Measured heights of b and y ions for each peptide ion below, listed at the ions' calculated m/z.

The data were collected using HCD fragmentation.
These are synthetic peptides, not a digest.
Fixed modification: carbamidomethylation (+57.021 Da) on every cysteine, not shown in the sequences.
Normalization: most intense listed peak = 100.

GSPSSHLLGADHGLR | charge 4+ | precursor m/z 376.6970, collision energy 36
145.061	29	b2
175.119	43	y1
241.645	37	y4++
288.203	17	y2
299.159	13	y5++
345.224	76	y3
363.188	51	y7++
363.537	17	y10+++
419.730	17	y8++
482.283	100	y4
597.310	17	y5
668.347	9	y6
725.369	69	y7
838.453	40	y8
951.537	20	y9

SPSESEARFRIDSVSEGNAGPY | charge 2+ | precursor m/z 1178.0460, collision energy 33
182.081	3	y1
185.092	10	b2
272.124	4	b3
279.134	77	y2
336.155	29	y3
401.167	8	b4
407.193	6	y4
578.257	8	y6
617.241	3	b6
688.334	100	b12++
731.850	8	b13++
781.384	5	b14++
794.332	8	y8
824.900	8	b15++
844.380	9	b8
869.929	45	y16++
889.421	58	b16++
917.932	9	b17++
934.450	5	y17++
974.953	20	b18++
977.966	48	y18++
980.432	13	y10
991.448	6	b9
1010.472	14	b19++
1038.983	23	b20++
1042.488	8	y19++
1086.004	16	y20++
1087.509	15	b21++
1147.549	7	b10
1375.660	29	b12
1511.713	7	y14

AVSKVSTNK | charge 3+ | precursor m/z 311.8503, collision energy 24
147.113	12	y1
171.113	16	b2
258.145	2	b3
261.156	5	y2
338.703	15	y6++
362.203	8	y3
382.219	100	y7++
431.753	40	y8++
449.235	37	y4
548.304	77	y5
676.399	8	y6
763.431	12	y7

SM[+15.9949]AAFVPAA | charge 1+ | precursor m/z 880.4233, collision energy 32
161.092	2	y2
235.075	41	b2
258.145	58	y3
306.112	84	b3
357.213	16	y4
377.149	100	b4
524.217	58	b5
623.286	12	b6

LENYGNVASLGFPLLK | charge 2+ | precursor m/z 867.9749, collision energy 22
147.113	14	y1
243.134	9	b2
260.197	10	y2
357.177	22	b3
373.281	2	y3
470.334	68	y4
520.240	17	b4
577.262	5	b5
617.402	13	y5
674.424	45	y6
689.890	2	y13++
691.305	10	b6
746.912	47	y14++
787.508	18	y7
790.373	34	b7
811.433	10	y15++
861.410	12	b8
874.540	45	y8
945.577	100	y9
948.442	5	b9
1061.526	9	b10
1118.548	6	b11
1158.688	17	y11
1215.710	52	y12
1265.616	26	b12
1378.773	16	y13
1475.753	5	b14
1492.816	10	y14
1588.837	7	b15

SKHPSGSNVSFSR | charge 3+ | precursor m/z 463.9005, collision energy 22
216.134	5	b2
248.629	7	y4++
262.151	5	y2
298.164	5	y5++
341.169	3	b7++
353.193	5	b3
398.191	20	b8++
409.219	27	y3
447.725	44	b9++
491.241	12	b10++
496.251	100	y4
519.254	17	y10++
587.784	7	y11++
595.320	10	y5
681.331	3	b7
709.363	2	y6
795.374	15	b8
796.395	5	y7
894.443	3	b9

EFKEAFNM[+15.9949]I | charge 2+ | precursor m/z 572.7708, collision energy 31
132.102	58	y1
277.118	24	b2
279.137	100	y2
393.180	38	y3
405.213	11	b3
433.706	12	b7++
534.256	32	b4
605.293	40	b5
752.361	44	b6
866.404	85	b7
868.423	49	y7

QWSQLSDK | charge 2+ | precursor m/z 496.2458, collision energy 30
147.113	77	y1
262.140	44	y2
315.145	6	b2
339.177	2	y6++
349.172	100	y3
402.177	10	b3
462.256	59	y4
590.314	16	y5
643.320	2	b5
677.346	96	y6
863.426	19	y7

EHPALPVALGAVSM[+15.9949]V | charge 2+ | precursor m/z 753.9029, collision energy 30
265.122	61	y2
267.109	53	b2
352.154	100	y3
364.162	3	b3
408.224	12	b8++
435.199	19	b4
451.222	15	y4
464.766	19	b9++
493.277	84	b10++
522.259	4	y5
528.795	38	b11++
548.283	64	b5
578.330	8	b12++
579.281	13	y6
621.846	8	b13++
645.336	4	b6
692.365	9	y7
744.404	15	b7
763.402	5	y8
815.441	31	b8
928.525	32	b9
959.523	11	y10
985.547	16	b10
1056.584	42	b11
1155.652	38	b12
1240.697	4	y13
1242.684	10	b13

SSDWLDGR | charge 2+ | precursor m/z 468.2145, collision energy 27
175.071	34	b2
175.119	3	y1
232.140	47	y2
290.098	22	b3
323.669	8	y5++
347.167	58	y3
381.182	3	y6++
424.698	2	y7++
460.251	100	y4
476.178	9	b4
589.262	3	b5
646.331	84	y5
761.358	97	y6
848.390	9	y7